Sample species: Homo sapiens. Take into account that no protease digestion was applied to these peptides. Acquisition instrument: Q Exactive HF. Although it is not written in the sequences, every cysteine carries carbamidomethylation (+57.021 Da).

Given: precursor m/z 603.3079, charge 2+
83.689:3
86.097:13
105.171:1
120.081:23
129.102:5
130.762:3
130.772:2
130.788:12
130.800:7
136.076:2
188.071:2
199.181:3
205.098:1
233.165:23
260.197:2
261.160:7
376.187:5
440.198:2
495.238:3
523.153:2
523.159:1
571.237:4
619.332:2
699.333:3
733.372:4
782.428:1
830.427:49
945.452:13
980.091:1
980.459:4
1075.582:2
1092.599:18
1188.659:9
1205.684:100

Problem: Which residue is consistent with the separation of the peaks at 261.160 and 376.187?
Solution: The interval measures 115.027 and matches aspartate (D), residue mass 115.027.

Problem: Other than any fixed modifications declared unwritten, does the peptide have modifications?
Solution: Negative.

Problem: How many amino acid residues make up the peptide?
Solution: A total of 11 residues.

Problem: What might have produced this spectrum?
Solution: FLDPGGPMMKL
ID confidence: secure, 99%
Other candidates: n/a

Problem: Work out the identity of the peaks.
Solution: {"86.10": "imm L/I", "120.08": "imm F", "233.17": "a2+", "260.20": "y2+", "261.16": "b2+", "376.19": "b3+", "440.20": "PGGPM internal", "571.24": "PGGPMM internal", "619.33": "y5+", "733.37": "y7+", "830.43": "y8+", "945.45": "y9+"}

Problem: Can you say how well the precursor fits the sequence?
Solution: +2.3 ppm, based on a calculated m/z of 603.3065.